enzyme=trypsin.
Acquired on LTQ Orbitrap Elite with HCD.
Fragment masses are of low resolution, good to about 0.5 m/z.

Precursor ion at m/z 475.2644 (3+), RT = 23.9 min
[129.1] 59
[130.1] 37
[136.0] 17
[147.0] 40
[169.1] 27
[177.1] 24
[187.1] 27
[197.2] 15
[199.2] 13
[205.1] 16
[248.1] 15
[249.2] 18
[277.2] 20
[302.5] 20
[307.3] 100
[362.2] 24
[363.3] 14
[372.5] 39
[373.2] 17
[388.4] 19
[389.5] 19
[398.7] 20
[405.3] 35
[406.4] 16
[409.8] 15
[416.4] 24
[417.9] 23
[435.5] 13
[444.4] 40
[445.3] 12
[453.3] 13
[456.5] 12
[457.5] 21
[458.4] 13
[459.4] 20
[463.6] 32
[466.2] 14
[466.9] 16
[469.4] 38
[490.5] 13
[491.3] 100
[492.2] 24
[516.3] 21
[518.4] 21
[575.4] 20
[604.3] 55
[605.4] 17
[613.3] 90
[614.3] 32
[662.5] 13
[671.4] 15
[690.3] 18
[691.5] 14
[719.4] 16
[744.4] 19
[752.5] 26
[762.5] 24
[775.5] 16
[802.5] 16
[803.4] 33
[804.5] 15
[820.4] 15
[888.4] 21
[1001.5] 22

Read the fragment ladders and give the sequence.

For precursor m/z 475.2644 and charge 3+: neutral mass 1422.771 Da.

y-ion ladder, read starting at the C-terminus, from H2O plus a proton (19.018):
y1 147.0: +128.0 = K/Q
y2 248.1: +101.1 = T
y3 362.2: +114.1 = N
y4 491.3: +129.1 = E
y5 604.3: +113.0 = L/I
y7 762.5: +158.2 = a gap that could be A + S, or G + T
Whole peptide (MH+) minus the last y ion: 661.3 = a gap (residues unknown)

b fragments, read from the N-terminus, starting with one proton (1.007):
b? 405.3: +404.3 = a gap (residues unknown)
b? 518.4: +113.1 = L/I
b? 575.4: +57.0 = G
b? 662.5: +87.1 = S
b? 719.4: +56.9 = G
b? 820.4: +101.0 = T

From these steps alone: [gap 404.3]LGSGTLENT(K/Q). Mass does not tell L from I, so L stands for either.

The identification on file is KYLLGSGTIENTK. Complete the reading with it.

Gap 404.3 -> KYL (404.242)
Peptide mass: 1422.772 Da (calculated).

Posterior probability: 99%
Marked peaks:
491.3	y4
129.1	y1-18
604.3	y5
147.0	y1
469.4	p-18(3+)
405.3	b3
762.5	y7
492.2	y4 iso1
362.2	y3
518.4	b4
575.4	b5
136.0	immonium Y
605.4	y5 iso1
719.4	b7
248.1	y2
820.4	b8
662.5	b6